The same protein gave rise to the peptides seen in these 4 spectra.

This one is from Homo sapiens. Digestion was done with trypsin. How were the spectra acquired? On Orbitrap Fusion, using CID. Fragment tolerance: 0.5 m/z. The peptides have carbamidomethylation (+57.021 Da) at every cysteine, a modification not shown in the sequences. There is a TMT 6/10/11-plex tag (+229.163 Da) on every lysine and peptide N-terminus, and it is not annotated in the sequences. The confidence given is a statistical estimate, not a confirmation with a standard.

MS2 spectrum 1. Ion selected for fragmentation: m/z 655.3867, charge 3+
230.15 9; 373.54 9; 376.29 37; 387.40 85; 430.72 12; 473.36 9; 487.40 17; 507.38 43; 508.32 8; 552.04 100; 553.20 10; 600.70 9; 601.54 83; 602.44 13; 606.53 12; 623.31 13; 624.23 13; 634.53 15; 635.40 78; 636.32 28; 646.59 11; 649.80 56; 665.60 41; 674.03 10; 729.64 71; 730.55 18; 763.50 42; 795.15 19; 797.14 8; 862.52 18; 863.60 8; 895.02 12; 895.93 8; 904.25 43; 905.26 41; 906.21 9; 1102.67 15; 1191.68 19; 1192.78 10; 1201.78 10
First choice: KADSLEVQQMK (very high, 99%)
Annotated peaks: 376.29 = y(1) | 387.40 = b(3)(2+) | 430.72 = b(4)(2+) | 487.40 = b(5)(2+) or y(6)-H2O(2+) | 507.38 = y(2) | 508.32 = y(2) iso1 | 552.04 = b(6)(2+) | 601.54 = b(7)(2+) | 635.40 = y(3) | 636.32 = y(3) iso1 | 649.80 = precursor-H2O(3+) | 665.60 = b(8)(2+) | 729.64 = b(9)(2+) | 763.50 = y(4) | 795.15 = b(10)(2+) | 862.52 = y(5) | 863.60 = y(5) iso1 | 1102.67 = b(6) | 1191.68 = y(8) | 1192.78 = y(8) iso1 | 1201.78 = b(7)

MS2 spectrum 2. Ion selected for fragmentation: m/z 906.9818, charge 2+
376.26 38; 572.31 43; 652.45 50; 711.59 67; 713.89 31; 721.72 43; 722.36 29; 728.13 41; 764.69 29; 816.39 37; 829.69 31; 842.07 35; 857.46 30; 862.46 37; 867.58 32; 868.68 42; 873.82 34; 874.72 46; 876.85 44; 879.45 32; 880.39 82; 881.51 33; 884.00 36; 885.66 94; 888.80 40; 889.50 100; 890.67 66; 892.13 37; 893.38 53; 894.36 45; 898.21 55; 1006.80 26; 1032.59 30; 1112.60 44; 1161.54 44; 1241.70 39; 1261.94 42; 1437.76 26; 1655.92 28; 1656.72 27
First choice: ARDEAEMEYLK (very high, 98%)
Annotated peaks: 376.26 = y(1) | 572.31 = b(3) | 652.45 = y(3) | 898.21 = precursor-H2O(2+) | 1032.59 = b(7) | 1112.60 = y(7) | 1161.54 = b(8) | 1241.70 = y(8) | 1437.76 = b(10)

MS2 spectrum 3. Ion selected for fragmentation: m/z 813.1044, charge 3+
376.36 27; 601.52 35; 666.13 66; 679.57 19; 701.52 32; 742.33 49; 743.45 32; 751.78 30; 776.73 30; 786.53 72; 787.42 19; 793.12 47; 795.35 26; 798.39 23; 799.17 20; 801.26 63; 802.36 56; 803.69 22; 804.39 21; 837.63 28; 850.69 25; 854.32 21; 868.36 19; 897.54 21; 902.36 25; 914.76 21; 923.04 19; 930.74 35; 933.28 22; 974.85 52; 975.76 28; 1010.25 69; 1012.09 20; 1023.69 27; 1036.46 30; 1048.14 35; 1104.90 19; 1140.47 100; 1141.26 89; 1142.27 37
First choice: LLQMKEEATMANEALMR (very high, 99%)
Annotated peaks: 601.52 = b(6)(2+) | 666.13 = b(7)(2+) | 701.52 = b(8)(2+) | 751.78 = b(9)(2+) | 804.39 = y(7) | 974.85 = b(13)(2+) | 1010.25 = b(14)(2+) | 1036.46 = y(9) | 1048.14 = y(16)(2+)

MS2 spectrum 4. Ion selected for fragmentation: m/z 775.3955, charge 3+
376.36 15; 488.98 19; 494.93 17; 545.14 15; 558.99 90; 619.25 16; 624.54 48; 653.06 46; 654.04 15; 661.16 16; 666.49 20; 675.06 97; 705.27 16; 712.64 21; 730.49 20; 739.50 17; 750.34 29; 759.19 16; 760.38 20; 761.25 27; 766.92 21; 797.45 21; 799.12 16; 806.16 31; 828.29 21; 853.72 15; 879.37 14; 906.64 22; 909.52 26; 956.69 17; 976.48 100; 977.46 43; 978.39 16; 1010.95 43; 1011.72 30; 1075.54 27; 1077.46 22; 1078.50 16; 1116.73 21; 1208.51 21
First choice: RVINLYQMTPEMWEER (very high, 99%)
Annotated peaks: 488.98 = y(7)(2+) | 494.93 = b(6)(2+) | 558.99 = b(7)(2+) | 619.25 = y(4) | 624.54 = b(8)(2+) | 675.06 = b(9)(2+) | 712.64 = b(4) | 750.34 = y(5) | 853.72 = b(12)(2+) | 879.37 = y(6) | 976.48 = y(7) | 977.46 = y(7) iso1 | 1010.95 = b(14)(2+) | 1075.54 = b(15)(2+) | 1077.46 = y(8) | 1078.50 = y(8) iso1 | 1116.73 = b(7) | 1208.51 = y(9)

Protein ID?
Merlin (NF2, P35240).

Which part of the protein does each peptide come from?
RVINLYQMTPEMWEER (172-187), ARDEAEMEYLK (199-209), KADSLEVQQMK (312-322), LLQMKEEATMANEALMR (360-376).

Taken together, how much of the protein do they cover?
9% (55 of 595 residues).